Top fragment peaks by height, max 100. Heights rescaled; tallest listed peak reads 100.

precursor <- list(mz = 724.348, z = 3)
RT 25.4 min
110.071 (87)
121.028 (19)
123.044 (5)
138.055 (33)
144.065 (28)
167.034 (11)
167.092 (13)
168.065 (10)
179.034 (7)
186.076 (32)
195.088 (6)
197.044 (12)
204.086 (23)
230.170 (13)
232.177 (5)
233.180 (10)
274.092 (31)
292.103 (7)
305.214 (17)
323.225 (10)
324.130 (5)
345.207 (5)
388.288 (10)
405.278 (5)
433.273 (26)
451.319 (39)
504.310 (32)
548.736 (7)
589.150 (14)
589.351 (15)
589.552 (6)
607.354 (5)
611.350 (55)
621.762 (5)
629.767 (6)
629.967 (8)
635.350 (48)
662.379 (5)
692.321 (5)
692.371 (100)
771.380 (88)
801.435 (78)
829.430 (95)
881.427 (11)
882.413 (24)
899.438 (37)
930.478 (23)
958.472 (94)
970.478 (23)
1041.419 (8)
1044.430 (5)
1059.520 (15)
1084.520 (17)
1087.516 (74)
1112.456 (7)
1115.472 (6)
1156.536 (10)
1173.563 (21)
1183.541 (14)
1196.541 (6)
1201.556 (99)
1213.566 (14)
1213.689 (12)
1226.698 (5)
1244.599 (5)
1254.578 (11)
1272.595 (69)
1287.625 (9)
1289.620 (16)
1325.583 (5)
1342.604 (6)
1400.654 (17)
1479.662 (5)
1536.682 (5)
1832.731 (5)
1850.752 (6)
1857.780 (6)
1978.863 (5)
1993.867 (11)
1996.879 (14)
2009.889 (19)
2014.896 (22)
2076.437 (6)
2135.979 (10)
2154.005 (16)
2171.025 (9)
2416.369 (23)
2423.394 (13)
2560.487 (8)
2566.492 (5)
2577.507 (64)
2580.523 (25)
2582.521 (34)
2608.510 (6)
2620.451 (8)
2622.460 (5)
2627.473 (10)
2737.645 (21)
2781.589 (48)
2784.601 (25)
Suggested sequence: (+304.21)-QAMGHEENAQC(+57.02)C(+57.02)K(+304.21) [99%]
Calculated mass: 2170.0215 Da | Intensity explained: 61% | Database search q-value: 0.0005 | Source protein: Leucine-rich repeat and fibronectin type-III domain-containing protein 5 (Lrfn5, D4A1J9) | Protein positions: 592-604 | Organism: Rattus norvegicus | Stretches of unproven order: none
Fragment assignments:
110.071 imm(H)
167.092 int(GH-CO)
195.088 int(GH)
305.214 cleaved tag
324.130 int(GHE)
405.278 a1
433.273 b1
451.319 y1
504.310 b2
607.354 a3
611.350 y2
635.350 b3
692.321 b10-NH3++
692.371 b4
771.380 y3
801.435 a5
829.430 b5
881.427 y4-H2O
882.413 y4-NH3
899.438 y4
930.478 a6
958.472 b6
970.478 y5
1059.520 a7
1084.520 y6
1087.516 b7
1173.563 a8
1183.541 b8-H2O
1196.541 y7-NH3
1201.556 b8
1213.566 y7
1244.599 a9
1254.578 b9-H2O
1272.595 b9
1325.583 y8-NH3
1342.604 y8
1400.654 b10
1479.662 y9
1536.682 y10
2171.025 precursor

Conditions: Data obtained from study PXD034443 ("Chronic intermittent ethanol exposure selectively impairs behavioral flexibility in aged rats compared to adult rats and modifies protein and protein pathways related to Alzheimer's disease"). The biological source of the sample is Rattus norvegicus. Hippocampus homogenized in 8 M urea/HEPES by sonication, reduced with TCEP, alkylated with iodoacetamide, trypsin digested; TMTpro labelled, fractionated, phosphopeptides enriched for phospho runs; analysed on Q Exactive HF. Recorded for this sample: material: hippocampus; time: aged (70 weeks old at start); tmt mix: ethanol gavage and water gavage rats; fraction: 19. Digestion of the proteins employed trypsin. Note that the instrument was Q Exactive HF.